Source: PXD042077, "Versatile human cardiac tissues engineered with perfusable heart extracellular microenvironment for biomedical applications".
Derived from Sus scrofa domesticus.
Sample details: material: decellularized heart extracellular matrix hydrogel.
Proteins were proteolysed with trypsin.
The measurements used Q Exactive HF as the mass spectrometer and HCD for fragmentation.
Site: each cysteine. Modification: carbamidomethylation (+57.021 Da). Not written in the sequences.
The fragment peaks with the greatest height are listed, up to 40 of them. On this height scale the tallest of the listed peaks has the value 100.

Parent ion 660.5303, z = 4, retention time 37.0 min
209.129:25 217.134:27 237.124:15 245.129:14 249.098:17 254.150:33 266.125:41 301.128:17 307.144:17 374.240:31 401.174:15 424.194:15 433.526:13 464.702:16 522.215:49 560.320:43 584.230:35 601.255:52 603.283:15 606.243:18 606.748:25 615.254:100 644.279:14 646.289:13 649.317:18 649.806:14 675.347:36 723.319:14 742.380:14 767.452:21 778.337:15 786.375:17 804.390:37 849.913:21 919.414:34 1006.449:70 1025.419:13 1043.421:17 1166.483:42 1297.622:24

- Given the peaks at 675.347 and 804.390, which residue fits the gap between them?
  The spacing comes out at 129.043. That corresponds to glutamate (E), residue mass 129.043.

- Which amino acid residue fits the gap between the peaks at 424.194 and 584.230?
  Observed 160.036, residue mass 160.031, matched to cysteine (C) with carbamidomethylation.

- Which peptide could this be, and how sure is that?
  HQSACKESDWPFCSDEDWNIK
How sure: confident

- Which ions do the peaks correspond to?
  - internal-PF-CO, 217.134
- internal-PF, 245.129
- b2-NH3, 249.098
- b2, 266.125
- internal-WN, 301.128
- y3, 374.240
- b4, 424.194
- b8^2, 464.702
- b9^2, 522.215
- y4, 560.320
- b5, 584.230
- b10-H2O^2, 606.243
- b10-H2O^2 13C, 606.748
- b10^2, 615.254
- y5, 675.347
- y6-H2O, 786.375
- y6, 804.390
- y7, 919.414
- y8, 1006.449
- b9-H2O, 1025.419
- b9, 1043.421
- y9, 1166.483

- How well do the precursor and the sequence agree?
  Error in ppm: +2.6 (calculated m/z 660.5286).